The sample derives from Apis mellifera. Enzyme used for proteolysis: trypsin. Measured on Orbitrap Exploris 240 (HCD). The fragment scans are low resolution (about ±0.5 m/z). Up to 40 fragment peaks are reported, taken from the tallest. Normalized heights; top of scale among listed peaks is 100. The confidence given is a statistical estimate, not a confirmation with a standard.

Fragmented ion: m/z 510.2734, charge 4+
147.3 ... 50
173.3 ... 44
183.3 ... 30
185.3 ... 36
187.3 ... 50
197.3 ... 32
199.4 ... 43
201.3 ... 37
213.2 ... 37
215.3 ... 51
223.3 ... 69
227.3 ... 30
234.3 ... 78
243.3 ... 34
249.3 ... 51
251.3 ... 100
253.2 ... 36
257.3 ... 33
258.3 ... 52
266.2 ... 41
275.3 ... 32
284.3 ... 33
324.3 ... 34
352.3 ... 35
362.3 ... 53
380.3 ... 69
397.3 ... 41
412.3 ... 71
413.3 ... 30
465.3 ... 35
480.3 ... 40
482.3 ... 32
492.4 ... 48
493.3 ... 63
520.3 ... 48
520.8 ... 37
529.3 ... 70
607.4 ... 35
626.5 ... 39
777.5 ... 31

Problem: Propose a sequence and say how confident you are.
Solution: HLEINPDHTIIETLHQK, near certain

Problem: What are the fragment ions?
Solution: y1 = 147.3, a2 = 223.3, b2 = 251.3, y2-H2O = 257.3, y2 = 275.3, a3 = 352.3, b3 = 380.3, y3 = 412.3, b4 = 493.3, b9++ = 529.3, b5 = 607.4, y5 = 626.5